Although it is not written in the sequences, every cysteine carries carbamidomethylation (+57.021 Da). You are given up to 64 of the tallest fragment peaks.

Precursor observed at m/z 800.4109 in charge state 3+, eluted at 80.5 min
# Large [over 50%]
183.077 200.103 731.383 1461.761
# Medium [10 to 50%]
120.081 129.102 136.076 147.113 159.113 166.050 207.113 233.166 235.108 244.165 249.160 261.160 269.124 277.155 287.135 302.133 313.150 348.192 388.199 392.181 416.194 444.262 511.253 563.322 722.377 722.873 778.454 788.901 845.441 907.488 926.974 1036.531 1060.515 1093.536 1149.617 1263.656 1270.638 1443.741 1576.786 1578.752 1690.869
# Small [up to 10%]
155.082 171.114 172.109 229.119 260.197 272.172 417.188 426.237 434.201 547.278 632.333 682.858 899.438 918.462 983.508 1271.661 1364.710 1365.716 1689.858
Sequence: AQSFIYIDPTNIEESKTW[Oxidation]LK [fair]
Observed mass: 2398.211 Da
Ion assignments:
147.113 → y1
260.197 → y2
563.322 → y4
778.454 → y6
907.488 → y7
1036.531 → y8
1149.617 → y9
1263.656 → y10
632.333 → y10++
1364.710 → y11
682.858 → y11++
1461.761 → y12
731.383 → y12++
1576.786 → y13
788.901 → y13++
1689.858 → y14
845.441 → y14++
926.974 → y15++
983.508 → y16++
200.103 → b2
287.135 → b3
434.201 → b4
129.102 → y1-H2O
444.262 → y3-H2O
1443.741 → y12-H2O
722.377 → y12-H2O++
722.873 → y12-NH3++
918.462 → y15-NH3++
183.077 → b2-NH3
269.124 → b3-H2O
416.194 → b4-H2O
172.109 → a2
207.113 → SF-CO internal
229.119 → ID internal
233.166 → FI-CO internal
235.108 → SF internal
249.160 → IY-CO internal
261.160 → FI internal
277.155 → IY internal
313.150 → PTN internal
348.192 → SFI internal
392.181 → YID internal
426.237 → PTNI internal
511.253 → SFIY internal
120.081 → Imm-F
136.076 → Imm-Y
1365.716 → y11 iso1
1690.869 → y14 iso1

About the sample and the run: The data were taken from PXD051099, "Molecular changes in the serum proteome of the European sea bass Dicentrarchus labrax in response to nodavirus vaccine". Sample: Dicentrarchus labrax. The sample: material: blood serum. Protease used: trypsin. These spectra were measured on Orbitrap Exploris 480.